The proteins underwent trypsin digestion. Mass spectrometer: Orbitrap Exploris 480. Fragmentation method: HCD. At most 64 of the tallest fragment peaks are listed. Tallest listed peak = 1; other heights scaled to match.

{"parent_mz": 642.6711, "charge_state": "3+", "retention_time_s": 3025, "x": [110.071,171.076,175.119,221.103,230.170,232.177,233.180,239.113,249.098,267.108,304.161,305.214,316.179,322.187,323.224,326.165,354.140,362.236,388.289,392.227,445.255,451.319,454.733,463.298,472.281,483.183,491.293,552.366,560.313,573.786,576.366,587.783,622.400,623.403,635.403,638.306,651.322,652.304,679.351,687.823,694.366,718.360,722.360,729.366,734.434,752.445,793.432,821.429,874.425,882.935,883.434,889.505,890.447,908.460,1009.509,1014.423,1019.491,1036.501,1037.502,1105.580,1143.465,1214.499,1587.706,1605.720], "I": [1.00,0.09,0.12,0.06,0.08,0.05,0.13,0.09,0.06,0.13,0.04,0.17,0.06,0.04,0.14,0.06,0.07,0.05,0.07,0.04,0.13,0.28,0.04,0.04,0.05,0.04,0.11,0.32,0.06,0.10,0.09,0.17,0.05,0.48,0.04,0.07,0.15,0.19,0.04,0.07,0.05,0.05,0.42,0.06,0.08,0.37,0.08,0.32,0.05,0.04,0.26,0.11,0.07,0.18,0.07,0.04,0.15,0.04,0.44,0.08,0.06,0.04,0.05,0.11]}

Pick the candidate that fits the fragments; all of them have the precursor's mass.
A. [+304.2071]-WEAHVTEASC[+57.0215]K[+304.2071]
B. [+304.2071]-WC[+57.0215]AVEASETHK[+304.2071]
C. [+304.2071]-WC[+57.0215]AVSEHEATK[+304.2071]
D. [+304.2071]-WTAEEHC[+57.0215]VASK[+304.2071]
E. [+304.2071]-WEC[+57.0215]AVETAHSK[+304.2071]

It is C, [+304.2071]-WC[+57.0215]AVSEHEATK[+304.2071]. The matched b and y ions number 3 for A, 7 for B, 17 for C, 3 for D and 3 for E.

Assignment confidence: confident
Interpreted peaks: 110.071 is imm. H, 239.113 is int. EH-CO, 249.098 is int. EH-H2O, 267.108 is int. EH, 305.214 is intact tag, 354.140 is int. SEH, 445.255 is y5²⁺, 451.319 is y1, 463.298 is a1, 483.183 is int. SEHE, 491.293 is b1, 552.366 is y2, 587.783 is b7²⁺, 623.403 is y3, 651.322 is b2, 652.304 is b8²⁺, 687.823 is b9²⁺, 694.366 is a3, 718.360 is y10²⁺, 722.360 is b3, 734.434 is y4-H2O, 752.445 is y4, 793.432 is a4, 821.429 is b4, 889.505 is y5, 890.447 is b5-H2O, 908.460 is b5, 1009.509 is a6, 1019.491 is b6-H2O, 1037.502 is b6, 1105.580 is y7